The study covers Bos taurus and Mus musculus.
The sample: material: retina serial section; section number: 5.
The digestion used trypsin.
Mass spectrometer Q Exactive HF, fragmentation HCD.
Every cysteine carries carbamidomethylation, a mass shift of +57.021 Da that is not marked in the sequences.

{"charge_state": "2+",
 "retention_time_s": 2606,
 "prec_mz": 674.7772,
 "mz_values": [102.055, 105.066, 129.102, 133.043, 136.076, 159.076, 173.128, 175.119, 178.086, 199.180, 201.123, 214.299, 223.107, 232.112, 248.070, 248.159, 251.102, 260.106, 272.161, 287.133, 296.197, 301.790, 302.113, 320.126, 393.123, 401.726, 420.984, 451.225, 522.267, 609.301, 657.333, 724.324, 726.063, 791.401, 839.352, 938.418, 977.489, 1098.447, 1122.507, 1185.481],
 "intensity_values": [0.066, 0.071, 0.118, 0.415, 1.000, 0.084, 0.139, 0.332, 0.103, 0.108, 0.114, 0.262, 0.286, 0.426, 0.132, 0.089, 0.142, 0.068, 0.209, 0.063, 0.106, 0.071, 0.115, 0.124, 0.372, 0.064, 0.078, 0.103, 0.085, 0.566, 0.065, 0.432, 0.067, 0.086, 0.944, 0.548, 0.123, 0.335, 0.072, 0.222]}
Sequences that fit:
1. YSCVDDSAFER (prob. 0.99)
Modifications: only the fixed ones; Calculated monoisotopic mass: 1347.5401 Da; Error: -0.2 ppm; Backbone bonds with an ion: 9 of 10; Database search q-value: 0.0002; Protein match: mRNA (2'-O-methyladenosine-N(6)-)-methyltransferase (Pcif1, P59114); Residues: 452-462; Species: Mus musculus; Measured neutral mass: 1347.540 Da
Peak identities: 175.119 is y(1); 451.225 is y(3); 522.267 is y(4); 609.301 is y(5); 724.324 is y(6); 839.352 is y(7); 938.418 is y(8); 1098.447 is y(9); 1185.481 is y(10); 251.102 is b(2); 287.133 is y(2)-NH3; 393.123 is b(3)-H2O; 223.107 is a(2); 159.076 is SA internal; 232.112 is CV-CO internal; 248.070 is SC internal; 260.106 is CV internal; 102.055 is Imm-E; 133.043 is Imm-C(cam); 136.076 is Imm-Y